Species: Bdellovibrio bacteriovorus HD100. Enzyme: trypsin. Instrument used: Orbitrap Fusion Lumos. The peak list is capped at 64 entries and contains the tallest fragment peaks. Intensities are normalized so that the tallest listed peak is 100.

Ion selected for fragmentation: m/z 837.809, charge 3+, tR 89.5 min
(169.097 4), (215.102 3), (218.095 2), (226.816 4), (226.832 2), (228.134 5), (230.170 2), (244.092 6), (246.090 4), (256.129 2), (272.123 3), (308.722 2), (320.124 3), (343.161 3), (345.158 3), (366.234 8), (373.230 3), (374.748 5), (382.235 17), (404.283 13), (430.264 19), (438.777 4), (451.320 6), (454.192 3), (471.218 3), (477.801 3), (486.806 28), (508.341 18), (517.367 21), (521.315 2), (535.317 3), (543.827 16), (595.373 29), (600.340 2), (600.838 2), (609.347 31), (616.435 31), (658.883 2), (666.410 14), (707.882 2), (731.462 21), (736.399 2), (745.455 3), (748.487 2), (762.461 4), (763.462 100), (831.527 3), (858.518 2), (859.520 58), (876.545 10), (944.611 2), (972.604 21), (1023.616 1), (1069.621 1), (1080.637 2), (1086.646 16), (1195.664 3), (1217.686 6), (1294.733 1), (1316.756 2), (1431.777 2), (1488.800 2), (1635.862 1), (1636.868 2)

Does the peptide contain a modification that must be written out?
Yes. Modification(s): a TMTpro tag on the N-terminus and a TMTpro tag on K18.

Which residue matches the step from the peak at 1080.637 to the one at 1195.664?
The peaks are 115.027 apart, matching aspartate (D) with residue mass 115.027.

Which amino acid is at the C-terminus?
Lysine (K).

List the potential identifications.
(+304.21)-VIVDQINMVDGFLPASGK(+304.21) 0.99

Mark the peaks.
ion	m/z
PA internal	169.097
VD internal	215.102
NM-CO internal	218.095
IN internal	228.134
DQ internal	244.092
NM internal	246.090
PAS internal	256.129
VDG internal	272.123
DGF internal	320.124
VDQ internal	343.161
NMV internal	345.158
y5-H2O++	373.230
y5++	382.235
b1+	404.283
y6-NH3++	430.264
y6++	438.777
y1+	451.320
DQIN internal	471.218
y2+	508.341
b2+	517.367
y3+	595.373
b3+	616.435
y4+	666.410
b4+	731.462
y5-H2O+	745.455
y5+	763.462
a5+	831.527
b5+	859.520
y6+	876.545
a6+	944.611
b6+	972.604
y7+	1023.616
b7-NH3+	1069.621
y8+	1080.637
b7+	1086.646
y9+	1195.664
b8+	1217.686
y10+	1294.733
b9+	1316.756
b10+	1431.777
b11+	1488.800
b12+	1635.862
b12+ M+1	1636.868